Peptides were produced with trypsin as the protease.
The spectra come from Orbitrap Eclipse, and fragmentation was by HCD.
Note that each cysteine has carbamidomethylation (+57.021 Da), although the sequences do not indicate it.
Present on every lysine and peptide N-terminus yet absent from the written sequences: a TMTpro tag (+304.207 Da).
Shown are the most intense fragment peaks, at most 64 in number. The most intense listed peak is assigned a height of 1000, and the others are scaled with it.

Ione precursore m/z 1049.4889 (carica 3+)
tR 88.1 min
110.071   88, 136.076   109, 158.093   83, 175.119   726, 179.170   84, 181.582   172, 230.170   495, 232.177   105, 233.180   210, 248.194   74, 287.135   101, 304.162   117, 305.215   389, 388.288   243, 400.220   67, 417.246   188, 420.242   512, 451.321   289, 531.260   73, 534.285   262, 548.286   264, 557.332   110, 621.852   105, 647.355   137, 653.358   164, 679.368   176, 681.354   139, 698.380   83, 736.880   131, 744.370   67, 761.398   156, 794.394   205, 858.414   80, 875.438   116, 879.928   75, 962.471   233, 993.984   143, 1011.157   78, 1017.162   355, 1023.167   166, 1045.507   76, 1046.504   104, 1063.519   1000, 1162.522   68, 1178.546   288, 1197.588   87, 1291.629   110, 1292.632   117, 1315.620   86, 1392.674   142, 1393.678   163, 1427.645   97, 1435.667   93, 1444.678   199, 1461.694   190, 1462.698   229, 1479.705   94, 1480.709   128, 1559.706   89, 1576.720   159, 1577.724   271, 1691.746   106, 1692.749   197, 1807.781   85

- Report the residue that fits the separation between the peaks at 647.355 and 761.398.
  Observed difference: 114.043. Matching residue: asparagine (N). Residue mass: 114.043.

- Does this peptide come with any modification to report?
  Yes, it has phosphorylation on S9.

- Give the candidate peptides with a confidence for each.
  DNFKEDDDS[Phospho]TLDTSNNVMLER
Match confidence: fairly confident
Alternatives: DNFKEDDDST[Phospho]LDTSNNVMLER (doubtful)
The site of the modification is ambiguous.

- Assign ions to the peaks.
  {"y1-NH3": 158.09, "y1": 175.12, "y2-NH3": 287.14, "y2": 304.16, "whole tag": 305.22, "y3-NH3": 400.22, "y3": 417.25, "b1": 420.24, "y4-NH3": 531.26, "b2": 534.29, "y4": 548.29, "b4++": 557.33, "b5++": 621.85, "y5": 647.36, "a3": 653.36, "b6++": 679.37, "b3": 681.35, "b7++": 736.88, "y6-NH3": 744.37, "y6": 761.40, "b8++": 794.39, "y7-NH3": 858.41, "y7": 875.44, "y8": 962.47, "y9-H2O": 1045.51, "y9-NH3": 1046.50, "y9": 1063.52, "y10": 1178.55, "y11": 1291.63, "y11 isotope": 1292.63, "y12": 1392.67, "y12 isotope": 1393.68, "y13-H3PO4": 1461.69, "y13-H3PO4 isotope": 1462.70, "y14-H3PO4": 1576.72, "y14-H3PO4 isotope": 1577.72, "y15-H3PO4": 1691.75, "y15-H3PO4 isotope": 1692.75}

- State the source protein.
  Palmitoyltransferase (PF3D7_0528400, Q8I3I3), residues 69 to 89.

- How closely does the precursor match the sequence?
  The expected m/z is 1049.4875, making the error +1.3 ppm.